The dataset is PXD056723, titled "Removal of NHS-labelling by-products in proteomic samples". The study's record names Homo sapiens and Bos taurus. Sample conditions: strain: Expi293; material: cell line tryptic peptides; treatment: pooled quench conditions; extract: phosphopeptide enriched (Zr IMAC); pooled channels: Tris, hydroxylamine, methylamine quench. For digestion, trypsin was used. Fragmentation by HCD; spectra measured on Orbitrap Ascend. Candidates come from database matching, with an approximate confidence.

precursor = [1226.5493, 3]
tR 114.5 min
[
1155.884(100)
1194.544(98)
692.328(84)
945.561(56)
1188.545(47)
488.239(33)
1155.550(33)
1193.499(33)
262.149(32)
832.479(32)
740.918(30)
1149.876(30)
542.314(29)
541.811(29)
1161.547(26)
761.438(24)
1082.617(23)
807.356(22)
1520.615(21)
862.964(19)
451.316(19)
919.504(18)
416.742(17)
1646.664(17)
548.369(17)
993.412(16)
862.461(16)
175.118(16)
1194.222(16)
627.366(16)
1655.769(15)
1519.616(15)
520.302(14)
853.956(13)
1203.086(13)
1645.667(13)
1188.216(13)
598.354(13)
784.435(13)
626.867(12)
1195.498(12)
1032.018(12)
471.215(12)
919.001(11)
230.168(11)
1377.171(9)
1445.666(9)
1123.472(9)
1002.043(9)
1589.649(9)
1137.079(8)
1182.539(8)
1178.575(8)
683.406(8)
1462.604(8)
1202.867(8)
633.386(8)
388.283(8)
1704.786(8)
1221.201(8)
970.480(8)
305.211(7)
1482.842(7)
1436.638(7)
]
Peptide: [+304.2071]-SQLQALHIGLDSSS[+79.9663]IGS[+79.9663]GPGDAEADDGFPESR [tentative, 60%]; else [+304.2071]-SQLQALHIGLDSS[+79.9663]SIGS[+79.9663]GPGDAEADDGFPESR [speculative, 30%]; else [+304.2071]-SQLQALHIGLDS[+79.9663]SSIGS[+79.9663]GPGDAEADDGFPESR [speculative, 5%]
Same sequence; the site is what is uncertain.
Neutral mass: 3676.626 Da
Ions assigned (top candidate):
[
1155.884(100) unknown
1194.544(98) unknown
692.328(84) y_6
945.561(56) b_6
1188.545(47) unknown
488.239(33) y_4
1155.550(33) unknown
1193.499(33) y_11
262.149(32) y_2
832.479(32) b_5
740.918(30) b_11^2
1149.876(30) unknown
542.314(29) b_7^2 iso1
541.811(29) b_7^2
1161.547(26) unknown
761.438(24) b_4
1082.617(23) b_7
807.356(22) y_7
1520.615(21) y_15 iso1
862.964(19) b_14-H3PO4^2 iso1
451.316(19) unknown
919.504(18) b_15-H3PO4^2 iso1
416.742(17) unknown
1646.664(17) y_17-H3PO4 iso1
548.369(17) unknown
993.412(16) y_9
862.461(16) b_14-H3PO4^2
175.118(16) y_1
1194.222(16) unknown
627.366(16) b_9^2 iso1
1655.769(15) unknown
1519.616(15) y_15
520.302(14) b_2
853.956(13) unknown
1203.086(13) unknown
1645.667(13) y_17-H3PO4
1188.216(13) unknown
598.354(13) b_8^2
784.435(13) b_12^2
626.867(12) b_9^2
1195.498(12) unknown
1032.018(12) unknown
471.215(12) y_4-NH3
919.001(11) b_15-H3PO4^2
230.168(11) unknown
1377.171(9) unknown
1445.666(9) unknown
1123.472(9) unknown
1002.043(9) unknown
1589.649(9) unknown
1137.079(8) unknown
1182.539(8) unknown
1178.575(8) unknown
683.406(8) b_10^2
1462.604(8) y_14
1202.867(8) unknown
633.386(8) b_3
388.283(8) unknown
1704.786(8) unknown
1221.201(8) unknown
970.480(8) unknown
305.211(7) cleaved tag
1482.842(7) unknown
1436.638(7) unknown
]